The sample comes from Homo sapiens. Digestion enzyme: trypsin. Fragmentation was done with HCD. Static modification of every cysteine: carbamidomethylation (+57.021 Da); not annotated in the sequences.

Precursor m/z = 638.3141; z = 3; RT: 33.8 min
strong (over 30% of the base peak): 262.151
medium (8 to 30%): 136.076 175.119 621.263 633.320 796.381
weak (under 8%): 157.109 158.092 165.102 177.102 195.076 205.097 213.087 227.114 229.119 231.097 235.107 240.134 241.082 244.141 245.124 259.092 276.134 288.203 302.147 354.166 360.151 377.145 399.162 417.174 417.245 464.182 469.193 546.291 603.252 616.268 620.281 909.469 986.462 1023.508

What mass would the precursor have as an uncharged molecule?
1911.920 Da. Working: subtract the proton mass 1.00728 from the m/z, then multiply by 3.

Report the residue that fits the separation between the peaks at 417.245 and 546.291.
Spacing 129.046 -> glutamate (E), residue mass 129.043.

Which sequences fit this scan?
EELDFQKNIYSEELR
Conf.: firm

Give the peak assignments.
y1: 175.119
y2: 288.203
y3: 417.245
y4: 546.291
y5: 633.320
y6: 796.381
y7: 909.469
y8: 1023.508
b2: 259.092
y1-H2O: 157.109
y1-NH3: 158.092
b2-H2O: 241.082
b3-H2O: 354.166
b4-H2O: 469.193
b8-H2O: 986.462
a2: 231.097
imm(Y): 136.076

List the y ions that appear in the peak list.
y1, y2, y3, y4, y5, y6, y7 and y8.

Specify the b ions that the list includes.
b2.

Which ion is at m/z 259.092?
You are looking at b2 at m/z 259.092, which corresponds to the first 2 residues (EE), charge 1+.

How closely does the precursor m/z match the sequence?
Calculated m/z 638.3144 implies an error of -0.5 ppm.